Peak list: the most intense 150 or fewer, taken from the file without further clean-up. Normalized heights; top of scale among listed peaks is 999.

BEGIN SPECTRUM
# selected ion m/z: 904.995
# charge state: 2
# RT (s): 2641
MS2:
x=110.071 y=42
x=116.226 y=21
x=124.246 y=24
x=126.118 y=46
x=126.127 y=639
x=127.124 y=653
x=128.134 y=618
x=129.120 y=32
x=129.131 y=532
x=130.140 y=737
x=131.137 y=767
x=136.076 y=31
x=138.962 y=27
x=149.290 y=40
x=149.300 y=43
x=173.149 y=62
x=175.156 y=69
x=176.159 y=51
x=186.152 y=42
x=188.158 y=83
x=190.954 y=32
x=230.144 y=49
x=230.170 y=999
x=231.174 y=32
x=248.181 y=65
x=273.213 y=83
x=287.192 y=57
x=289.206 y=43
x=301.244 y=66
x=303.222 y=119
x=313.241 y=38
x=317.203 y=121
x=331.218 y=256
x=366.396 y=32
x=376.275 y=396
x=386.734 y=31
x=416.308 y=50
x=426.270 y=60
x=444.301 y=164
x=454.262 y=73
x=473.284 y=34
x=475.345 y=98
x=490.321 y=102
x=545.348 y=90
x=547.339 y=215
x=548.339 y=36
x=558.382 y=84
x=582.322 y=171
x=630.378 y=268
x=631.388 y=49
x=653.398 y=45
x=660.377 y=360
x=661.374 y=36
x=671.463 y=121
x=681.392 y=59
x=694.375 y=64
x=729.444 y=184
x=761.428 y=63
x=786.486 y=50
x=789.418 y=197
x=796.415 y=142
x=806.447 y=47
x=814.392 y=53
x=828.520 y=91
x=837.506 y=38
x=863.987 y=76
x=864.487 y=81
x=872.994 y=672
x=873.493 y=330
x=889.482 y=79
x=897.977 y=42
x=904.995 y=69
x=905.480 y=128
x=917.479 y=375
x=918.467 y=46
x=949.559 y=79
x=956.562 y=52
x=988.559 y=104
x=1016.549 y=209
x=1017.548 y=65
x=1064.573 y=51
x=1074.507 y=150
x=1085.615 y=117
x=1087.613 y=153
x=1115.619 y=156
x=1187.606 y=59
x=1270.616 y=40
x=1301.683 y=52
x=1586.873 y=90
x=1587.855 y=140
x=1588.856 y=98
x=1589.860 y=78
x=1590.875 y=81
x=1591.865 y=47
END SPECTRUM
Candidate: [TMT6plex]-TLTDEQVVM[Oxidation]GNK[TMT6plex], high
Formula: C71[13C]8H135N17[15N]2O26S; Bond coverage: 11 of 11; Residues whose order the peaks leave open: none
Interpreted peaks:
reporter	126.118
reporter	126.127
reporter	127.124
reporter	128.134
reporter	129.131
reporter	130.140
reporter	131.137
cleaved tag	230.170
cleaved tag iso1	231.174
a1	303.222
b1	331.218
y1	376.275
a2	416.308
b2	444.301
y2	490.321
b3	545.348
y3	547.339
y3 iso1	548.339
y4-CH4SO	630.378
b4	660.377
b4 iso1	661.374
y4	694.375
y5-CH4SO	729.444
a5	761.428
b5	789.418
prec-CH4SO^2	872.994
prec-CH4SO^2 iso1	873.493
a6	889.482
prec^2	904.995
b6	917.479
b7	1016.549
b7 iso1	1017.548
y8-CH4SO	1085.615
a8	1087.613
b8	1115.619
y10-CH4SO	1301.683

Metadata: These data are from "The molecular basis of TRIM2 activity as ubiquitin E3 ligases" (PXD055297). The study covers Homo sapiens and Mus musculus. Experimental condition: method: TMT isobaric labelling, high pH reversed-phase fractionation, nanoLC-MS/MS DDA; fraction: fraction 11. The protein sample was treated with trypsin for digestion. Note that fragmentation was by HCD.